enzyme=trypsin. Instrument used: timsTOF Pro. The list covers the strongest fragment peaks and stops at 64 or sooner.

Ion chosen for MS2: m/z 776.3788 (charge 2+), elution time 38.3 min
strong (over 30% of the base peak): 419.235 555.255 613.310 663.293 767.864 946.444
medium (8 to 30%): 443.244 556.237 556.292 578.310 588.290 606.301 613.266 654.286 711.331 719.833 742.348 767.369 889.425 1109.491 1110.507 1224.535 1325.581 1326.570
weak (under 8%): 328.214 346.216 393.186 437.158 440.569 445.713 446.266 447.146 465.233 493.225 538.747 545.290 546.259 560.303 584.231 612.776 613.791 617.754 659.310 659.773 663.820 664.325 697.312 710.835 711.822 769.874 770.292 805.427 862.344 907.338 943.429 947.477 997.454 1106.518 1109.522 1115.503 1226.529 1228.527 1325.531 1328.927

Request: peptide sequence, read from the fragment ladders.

Precursor m/z 776.3788 at 2+ works out to 1550.743 Da neutral mass.

For the y series, read from the C-terminus and start from water plus a proton (19.018):
y? 419.235: +400.217 = a gap, left open
y? 556.292: +137.057 = H
y? 613.310: +57.018 = G
y? 742.348: +129.038 = E
y? 889.425: +147.077 = F
y? 946.444: +57.019 = G
y? 1109.522: +163.078 = Y
y? 1224.535: +115.013 = D
y? 1325.581: +101.046 = T
From the final y ion to the whole peptide (MH+): 226.17 = possibly L/I + L/I

b-ion ladder, read starting at the N-terminus, from a single proton (1.007):
b? 328.214: +327.207 = a gap, left open
b? 443.244: +115.030 = D
b? 606.301: +163.057 = Y

The steps fix [226.17]TDYGFEGH[400.217], where a mass stands for residues that they leave open.

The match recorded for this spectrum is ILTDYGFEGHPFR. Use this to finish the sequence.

IL accounts for the 226.17 gap (calc. 226.168).
PFR accounts for the 400.217 gap (calc. 400.222).
Calculated mass 1550.752 Da; observed 1550.743 Da.

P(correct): 99%
Peaks accounted for: 419.24 -> y3; 556.29 -> y4; 613.31 -> y5; 742.35 -> y6; 889.43 -> y7; 946.44 -> y8; 1109.52 -> y9; 555.26 -> y9++; 1224.54 -> y10; 612.78 -> y10++; 1325.58 -> y11; 663.29 -> y11++; 719.83 -> y12++; 328.21 -> b3; 443.24 -> b4; 606.30 -> b5; 546.26 -> y9-H2O++; 654.29 -> y11-H2O++; 710.84 -> y12-H2O++; 711.33 -> y12-NH3++; 588.29 -> b5-H2O; 1115.50 -> b10-H2O; 578.31 -> a5; 767.37 -> parent-H2O++; 767.86 -> parent-NH3++; 437.16 -> int(TDYG); 493.23 -> int(LTDY)